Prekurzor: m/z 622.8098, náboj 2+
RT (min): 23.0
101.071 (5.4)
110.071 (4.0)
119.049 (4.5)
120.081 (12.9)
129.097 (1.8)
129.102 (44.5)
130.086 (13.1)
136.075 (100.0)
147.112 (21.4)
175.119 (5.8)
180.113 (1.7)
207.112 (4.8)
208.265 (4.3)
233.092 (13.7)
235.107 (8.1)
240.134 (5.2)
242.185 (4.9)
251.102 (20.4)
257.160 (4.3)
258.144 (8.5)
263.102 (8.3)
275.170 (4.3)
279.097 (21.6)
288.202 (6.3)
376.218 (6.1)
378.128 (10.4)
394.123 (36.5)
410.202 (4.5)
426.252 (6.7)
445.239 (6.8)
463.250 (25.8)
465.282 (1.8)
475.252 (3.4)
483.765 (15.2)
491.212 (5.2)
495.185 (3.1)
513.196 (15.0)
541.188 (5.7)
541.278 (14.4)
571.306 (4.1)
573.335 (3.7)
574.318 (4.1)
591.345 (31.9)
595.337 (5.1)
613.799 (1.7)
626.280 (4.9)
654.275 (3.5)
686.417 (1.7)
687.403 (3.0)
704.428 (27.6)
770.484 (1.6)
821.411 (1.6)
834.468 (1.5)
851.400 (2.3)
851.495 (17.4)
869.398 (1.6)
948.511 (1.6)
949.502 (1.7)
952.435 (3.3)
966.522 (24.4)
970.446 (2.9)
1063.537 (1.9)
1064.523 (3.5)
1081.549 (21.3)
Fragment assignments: y1 = 147.112 | y2 = 275.170 | y3 = 376.218 | y4 = 463.250 | y5 = 591.345 | y6 = 704.428 | y7 = 851.495 | y7 2+ = 426.252 | y8 = 966.522 | y8 2+ = 483.765 | y9 = 1081.549 | y9 2+ = 541.278 | b2 = 279.097 | b3 = 394.123 | b4 = 541.188 | b5 = 654.275 | b7 = 869.398 | b8 = 970.446 | y1-H2O = 129.102 | y1-NH3 = 130.086 | y2-H2O = 257.160 | y2-NH3 = 258.144 | y4-H2O = 445.239 | y5-H2O = 573.335 | y5-NH3 = 574.318 | y6-H2O = 686.417 | y6-NH3 = 687.403 | y7-NH3 = 834.468 | y8-H2O = 948.511 | y8-NH3 = 949.502 | y8-NH3 2+ = 475.252 | y9-H2O = 1063.537 | y9-NH3 = 1064.523 | b8-H2O = 952.435 | a2 = 251.102 | a4 = 513.196 | a5 = 626.280 | prec-H2O 2+ = 613.799 | internal DF-CO = 235.107 | internal LK = 242.185 | internal DF = 263.102 | internal DDF = 378.128 | internal DDFL = 491.212 | immonium Q = 101.071 | immonium F = 120.081 | immonium Y = 136.075
Candidates, best first:
1. YDDFLKSTQK, almost certain
PTMs: none | Molecular formula: C56H85N13O19 | Calculated monoisotopic mass: 1243.6085 Da | Precursor error: -2.7 ppm | Bonds covered: 9 of 9 | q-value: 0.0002 | Organism: Homo sapiens | Measured neutral mass: 1243.605 Da | Order not shown by the fragments: none

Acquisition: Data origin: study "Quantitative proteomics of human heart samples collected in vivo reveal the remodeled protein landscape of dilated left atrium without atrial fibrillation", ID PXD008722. The sample derives from Homo sapiens. Sample details: material: right atrium biopsy; clinical group: mitral valve regurgitation; fraction: 12. Protein digestion was performed with trypsin. Fragmentation by HCD; spectra measured on Q Exactive.